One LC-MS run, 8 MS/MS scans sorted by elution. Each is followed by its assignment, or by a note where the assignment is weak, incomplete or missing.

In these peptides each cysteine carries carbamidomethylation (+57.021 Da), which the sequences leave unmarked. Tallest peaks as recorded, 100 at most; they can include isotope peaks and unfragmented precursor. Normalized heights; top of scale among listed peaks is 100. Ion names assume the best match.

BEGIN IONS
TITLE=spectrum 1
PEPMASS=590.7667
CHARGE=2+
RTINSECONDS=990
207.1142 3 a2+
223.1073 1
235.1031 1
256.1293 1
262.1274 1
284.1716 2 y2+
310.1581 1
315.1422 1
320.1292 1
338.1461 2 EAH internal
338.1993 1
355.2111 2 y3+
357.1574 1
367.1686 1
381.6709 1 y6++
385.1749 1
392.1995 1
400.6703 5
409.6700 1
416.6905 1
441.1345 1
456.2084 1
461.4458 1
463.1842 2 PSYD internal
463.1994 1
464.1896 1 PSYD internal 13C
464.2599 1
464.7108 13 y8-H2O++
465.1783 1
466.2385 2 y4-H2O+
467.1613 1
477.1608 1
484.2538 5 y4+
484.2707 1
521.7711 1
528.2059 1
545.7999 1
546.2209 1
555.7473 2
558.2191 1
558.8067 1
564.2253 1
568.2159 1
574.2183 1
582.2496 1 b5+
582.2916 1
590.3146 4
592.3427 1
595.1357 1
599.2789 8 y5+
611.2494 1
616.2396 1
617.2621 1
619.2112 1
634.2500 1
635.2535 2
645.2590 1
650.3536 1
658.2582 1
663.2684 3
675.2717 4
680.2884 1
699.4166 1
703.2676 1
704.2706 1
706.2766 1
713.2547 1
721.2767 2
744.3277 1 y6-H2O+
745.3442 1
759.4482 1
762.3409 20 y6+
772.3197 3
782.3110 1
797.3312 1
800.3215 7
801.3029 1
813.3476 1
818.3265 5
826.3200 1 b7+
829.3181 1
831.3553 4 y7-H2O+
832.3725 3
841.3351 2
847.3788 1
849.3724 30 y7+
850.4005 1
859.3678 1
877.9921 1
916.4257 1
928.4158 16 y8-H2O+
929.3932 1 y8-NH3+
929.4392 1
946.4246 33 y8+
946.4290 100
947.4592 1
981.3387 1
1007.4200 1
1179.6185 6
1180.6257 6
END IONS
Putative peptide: AYPSYDEAHK, 99%
Theoretical neutral mass: 1179.5197 Da; Observed mass: 1179.519 Da; Peptide ends: one end was not made by the enzyme; Order taken from the database: A1-Y2, H9-K10

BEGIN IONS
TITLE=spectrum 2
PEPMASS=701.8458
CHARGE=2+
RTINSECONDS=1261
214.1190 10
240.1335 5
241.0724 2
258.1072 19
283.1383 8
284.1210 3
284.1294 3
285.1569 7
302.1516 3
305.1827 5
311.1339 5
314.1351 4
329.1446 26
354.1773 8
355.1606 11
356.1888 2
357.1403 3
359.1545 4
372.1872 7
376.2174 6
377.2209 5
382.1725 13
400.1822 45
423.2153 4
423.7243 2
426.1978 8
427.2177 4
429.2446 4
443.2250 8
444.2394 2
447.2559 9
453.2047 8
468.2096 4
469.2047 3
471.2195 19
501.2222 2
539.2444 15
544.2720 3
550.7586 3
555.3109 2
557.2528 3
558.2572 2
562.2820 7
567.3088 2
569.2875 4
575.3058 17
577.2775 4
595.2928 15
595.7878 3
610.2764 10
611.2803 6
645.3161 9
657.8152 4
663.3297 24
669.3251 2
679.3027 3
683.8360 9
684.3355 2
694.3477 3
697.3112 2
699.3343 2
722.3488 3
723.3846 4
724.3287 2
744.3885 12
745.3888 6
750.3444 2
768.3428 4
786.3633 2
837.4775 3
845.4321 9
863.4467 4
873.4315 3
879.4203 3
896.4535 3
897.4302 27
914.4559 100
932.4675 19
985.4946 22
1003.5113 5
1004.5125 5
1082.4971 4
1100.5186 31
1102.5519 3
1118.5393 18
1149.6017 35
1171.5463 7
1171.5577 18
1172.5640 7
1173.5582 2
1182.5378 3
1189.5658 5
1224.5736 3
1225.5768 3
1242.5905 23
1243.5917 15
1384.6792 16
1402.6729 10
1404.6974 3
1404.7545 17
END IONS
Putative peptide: not identified
Observed mass: 1401.677 Da

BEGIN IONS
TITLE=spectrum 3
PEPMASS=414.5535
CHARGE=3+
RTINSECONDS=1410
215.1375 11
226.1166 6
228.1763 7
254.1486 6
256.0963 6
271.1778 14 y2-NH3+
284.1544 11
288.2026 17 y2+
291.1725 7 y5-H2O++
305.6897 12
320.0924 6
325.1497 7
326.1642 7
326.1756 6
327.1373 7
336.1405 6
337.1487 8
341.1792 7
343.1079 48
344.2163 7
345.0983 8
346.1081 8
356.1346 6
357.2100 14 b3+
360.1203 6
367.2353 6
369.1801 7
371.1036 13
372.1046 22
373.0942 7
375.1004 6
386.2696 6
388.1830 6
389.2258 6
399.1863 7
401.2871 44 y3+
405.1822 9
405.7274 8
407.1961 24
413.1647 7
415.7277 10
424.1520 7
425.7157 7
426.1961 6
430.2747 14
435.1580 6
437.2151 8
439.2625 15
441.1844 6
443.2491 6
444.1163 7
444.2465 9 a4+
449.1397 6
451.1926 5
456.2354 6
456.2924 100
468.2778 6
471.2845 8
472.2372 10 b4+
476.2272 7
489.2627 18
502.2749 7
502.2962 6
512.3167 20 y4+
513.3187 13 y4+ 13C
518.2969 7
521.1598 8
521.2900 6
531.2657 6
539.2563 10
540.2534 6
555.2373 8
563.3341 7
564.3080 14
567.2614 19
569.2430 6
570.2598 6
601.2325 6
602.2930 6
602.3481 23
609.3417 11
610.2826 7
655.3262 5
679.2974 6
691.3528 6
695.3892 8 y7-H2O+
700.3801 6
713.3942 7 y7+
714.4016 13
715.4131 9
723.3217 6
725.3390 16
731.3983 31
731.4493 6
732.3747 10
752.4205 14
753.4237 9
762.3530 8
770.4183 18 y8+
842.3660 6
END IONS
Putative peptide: KLDDGGGSE[-18.0106]LIR, 65%; else KLDDGGGS[-18.0106]ELIR, 25%
Positional isomers that this scan does not fully resolve.
Observed mass: 1240.639 Da

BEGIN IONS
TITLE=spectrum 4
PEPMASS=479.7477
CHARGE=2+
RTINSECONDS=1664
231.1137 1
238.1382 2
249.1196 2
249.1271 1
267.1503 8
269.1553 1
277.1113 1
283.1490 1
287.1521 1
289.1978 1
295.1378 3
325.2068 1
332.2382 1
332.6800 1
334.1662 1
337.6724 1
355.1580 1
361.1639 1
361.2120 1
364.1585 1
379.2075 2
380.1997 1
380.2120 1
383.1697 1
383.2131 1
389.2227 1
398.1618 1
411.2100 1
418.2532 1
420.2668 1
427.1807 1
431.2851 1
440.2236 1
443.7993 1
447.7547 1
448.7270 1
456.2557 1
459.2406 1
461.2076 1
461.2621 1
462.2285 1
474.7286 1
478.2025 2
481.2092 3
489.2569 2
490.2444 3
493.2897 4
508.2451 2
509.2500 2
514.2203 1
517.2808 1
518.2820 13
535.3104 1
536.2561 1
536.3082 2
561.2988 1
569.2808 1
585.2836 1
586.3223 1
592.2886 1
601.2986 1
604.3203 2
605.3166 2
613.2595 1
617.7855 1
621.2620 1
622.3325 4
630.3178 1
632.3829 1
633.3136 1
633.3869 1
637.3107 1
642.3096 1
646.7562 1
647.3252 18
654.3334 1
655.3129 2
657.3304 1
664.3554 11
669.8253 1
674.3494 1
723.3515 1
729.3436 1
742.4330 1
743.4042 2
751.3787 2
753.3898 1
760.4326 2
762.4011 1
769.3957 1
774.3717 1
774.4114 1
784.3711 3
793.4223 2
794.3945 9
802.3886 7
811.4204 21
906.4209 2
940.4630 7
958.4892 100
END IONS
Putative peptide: not identified
Observed mass: 957.481 Da

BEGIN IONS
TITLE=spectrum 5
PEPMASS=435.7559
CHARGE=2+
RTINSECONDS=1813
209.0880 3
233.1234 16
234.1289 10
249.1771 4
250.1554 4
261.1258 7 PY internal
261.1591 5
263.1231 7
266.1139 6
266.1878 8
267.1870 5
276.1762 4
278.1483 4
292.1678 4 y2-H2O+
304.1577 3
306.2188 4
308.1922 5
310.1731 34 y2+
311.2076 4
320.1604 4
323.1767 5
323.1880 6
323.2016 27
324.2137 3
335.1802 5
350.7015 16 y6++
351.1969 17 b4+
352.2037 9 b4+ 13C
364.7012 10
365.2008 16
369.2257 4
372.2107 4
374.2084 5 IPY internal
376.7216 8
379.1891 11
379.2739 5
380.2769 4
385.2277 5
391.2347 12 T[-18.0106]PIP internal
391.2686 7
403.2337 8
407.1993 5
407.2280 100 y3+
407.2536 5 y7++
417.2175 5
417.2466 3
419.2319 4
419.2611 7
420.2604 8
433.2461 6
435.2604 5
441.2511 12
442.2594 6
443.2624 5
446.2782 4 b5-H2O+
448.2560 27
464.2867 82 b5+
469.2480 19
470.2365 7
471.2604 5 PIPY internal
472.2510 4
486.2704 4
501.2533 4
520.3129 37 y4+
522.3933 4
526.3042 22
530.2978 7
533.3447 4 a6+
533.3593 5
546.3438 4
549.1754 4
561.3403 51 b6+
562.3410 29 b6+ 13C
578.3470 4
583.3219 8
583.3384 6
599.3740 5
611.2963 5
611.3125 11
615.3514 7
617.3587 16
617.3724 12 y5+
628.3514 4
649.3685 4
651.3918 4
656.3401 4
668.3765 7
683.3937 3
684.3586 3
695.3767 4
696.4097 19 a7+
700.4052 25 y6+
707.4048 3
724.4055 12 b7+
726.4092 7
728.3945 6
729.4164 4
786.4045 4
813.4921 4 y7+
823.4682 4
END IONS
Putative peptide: GLT[-18.0106]PIPYK, 90%
Theoretical neutral mass: 869.5011 Da; Observed mass: 869.497 Da; Order taken from the database: none

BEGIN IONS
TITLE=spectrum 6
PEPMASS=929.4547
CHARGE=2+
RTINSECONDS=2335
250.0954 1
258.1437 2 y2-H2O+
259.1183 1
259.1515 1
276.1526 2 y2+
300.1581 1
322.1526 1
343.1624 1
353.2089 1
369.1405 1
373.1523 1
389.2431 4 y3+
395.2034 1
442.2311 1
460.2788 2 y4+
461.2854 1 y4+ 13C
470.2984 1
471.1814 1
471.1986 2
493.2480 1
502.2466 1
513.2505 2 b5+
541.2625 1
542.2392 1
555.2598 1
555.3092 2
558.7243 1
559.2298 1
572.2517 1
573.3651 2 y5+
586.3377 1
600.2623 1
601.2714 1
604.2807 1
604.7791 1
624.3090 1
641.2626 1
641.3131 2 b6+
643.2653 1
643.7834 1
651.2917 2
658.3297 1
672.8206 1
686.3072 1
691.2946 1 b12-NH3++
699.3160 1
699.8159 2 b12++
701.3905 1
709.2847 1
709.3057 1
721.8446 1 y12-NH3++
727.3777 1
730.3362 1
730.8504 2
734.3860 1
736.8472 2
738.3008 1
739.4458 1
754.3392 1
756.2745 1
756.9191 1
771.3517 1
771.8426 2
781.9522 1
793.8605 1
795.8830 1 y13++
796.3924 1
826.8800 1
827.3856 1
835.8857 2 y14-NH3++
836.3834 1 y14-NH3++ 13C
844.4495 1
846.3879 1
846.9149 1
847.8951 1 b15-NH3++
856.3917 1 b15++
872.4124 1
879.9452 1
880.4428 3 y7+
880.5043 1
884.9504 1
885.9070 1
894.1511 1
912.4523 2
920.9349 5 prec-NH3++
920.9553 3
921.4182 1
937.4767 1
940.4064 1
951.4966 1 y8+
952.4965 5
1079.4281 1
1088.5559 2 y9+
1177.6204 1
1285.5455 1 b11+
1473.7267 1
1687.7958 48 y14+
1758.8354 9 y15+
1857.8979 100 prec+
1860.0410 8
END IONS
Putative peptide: VAPMNQEHAFCLAIEK, 99%
Theoretical neutral mass: 1856.8913 Da; Observed mass: 1856.895 Da; Peptide ends: one end was not made by the enzyme; Order taken from the database: M4-N5, F10-C11

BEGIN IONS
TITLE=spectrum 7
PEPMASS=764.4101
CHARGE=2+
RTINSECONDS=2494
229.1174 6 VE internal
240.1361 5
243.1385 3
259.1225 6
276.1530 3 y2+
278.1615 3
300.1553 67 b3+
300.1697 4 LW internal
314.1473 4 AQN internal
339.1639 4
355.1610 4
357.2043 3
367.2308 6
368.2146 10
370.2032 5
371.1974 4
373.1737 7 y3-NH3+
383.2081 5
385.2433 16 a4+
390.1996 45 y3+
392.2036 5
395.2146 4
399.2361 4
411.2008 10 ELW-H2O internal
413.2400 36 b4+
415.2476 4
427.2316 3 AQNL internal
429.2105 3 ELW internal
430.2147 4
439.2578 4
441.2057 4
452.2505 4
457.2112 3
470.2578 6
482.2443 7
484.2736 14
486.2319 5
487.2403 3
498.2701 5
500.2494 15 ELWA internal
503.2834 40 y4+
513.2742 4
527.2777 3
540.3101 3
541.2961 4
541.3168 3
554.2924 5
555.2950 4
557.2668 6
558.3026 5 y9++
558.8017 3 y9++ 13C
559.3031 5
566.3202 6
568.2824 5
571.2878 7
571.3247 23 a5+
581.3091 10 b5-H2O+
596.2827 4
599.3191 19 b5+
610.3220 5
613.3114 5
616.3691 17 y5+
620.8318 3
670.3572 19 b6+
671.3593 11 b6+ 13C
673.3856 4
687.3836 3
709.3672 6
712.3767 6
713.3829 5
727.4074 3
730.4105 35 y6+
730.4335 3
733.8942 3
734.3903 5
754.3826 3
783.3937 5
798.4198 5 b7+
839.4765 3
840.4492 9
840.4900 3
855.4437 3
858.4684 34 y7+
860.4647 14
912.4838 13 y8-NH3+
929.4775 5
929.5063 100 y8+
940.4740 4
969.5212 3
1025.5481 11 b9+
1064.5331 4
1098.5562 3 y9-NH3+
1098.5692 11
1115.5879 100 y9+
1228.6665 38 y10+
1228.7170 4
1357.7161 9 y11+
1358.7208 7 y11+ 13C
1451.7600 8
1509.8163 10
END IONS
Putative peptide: AVELWAQNLLNEK, 99%
Theoretical neutral mass: 1526.8093 Da; Observed mass: 1526.806 Da; Peptide ends: one end was not made by the enzyme; Order taken from the database: A1-V2, E12-K13

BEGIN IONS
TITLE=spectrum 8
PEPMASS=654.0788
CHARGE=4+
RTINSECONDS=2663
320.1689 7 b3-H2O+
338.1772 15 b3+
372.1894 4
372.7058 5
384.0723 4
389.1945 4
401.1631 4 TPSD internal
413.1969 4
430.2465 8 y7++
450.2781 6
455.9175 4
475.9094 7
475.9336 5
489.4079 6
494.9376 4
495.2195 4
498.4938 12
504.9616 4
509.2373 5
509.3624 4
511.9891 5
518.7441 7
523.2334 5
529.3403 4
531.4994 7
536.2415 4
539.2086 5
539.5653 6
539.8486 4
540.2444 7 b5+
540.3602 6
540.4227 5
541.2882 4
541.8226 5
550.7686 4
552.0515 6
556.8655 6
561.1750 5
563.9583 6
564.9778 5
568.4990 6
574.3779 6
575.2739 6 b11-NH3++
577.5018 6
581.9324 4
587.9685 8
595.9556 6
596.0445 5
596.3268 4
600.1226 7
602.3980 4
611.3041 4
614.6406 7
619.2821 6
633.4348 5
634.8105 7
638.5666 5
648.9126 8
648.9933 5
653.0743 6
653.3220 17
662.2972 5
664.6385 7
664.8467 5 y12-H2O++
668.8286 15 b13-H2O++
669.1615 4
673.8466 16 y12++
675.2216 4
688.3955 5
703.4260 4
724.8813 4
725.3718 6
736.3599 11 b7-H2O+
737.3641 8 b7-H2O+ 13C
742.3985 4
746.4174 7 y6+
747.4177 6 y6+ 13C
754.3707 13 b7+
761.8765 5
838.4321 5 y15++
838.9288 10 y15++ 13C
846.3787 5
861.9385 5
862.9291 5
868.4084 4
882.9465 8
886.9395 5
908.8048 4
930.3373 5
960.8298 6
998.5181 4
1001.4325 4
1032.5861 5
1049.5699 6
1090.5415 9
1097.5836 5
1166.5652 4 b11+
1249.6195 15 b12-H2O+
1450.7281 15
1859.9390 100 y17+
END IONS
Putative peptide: THVN[+0.9840]SLTPSDITSAVDDIVENTKR, 65%
Observed mass: 2612.286 Da

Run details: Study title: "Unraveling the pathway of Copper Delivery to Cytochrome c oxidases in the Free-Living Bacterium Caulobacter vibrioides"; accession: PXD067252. The sample analysed here came from Caulobacter vibrioides NA1000. Sample details: strain: NA1000; material: whole cells. Enzymatic digestion was performed using trypsin. Instrument for these spectra: timsTOF Pro.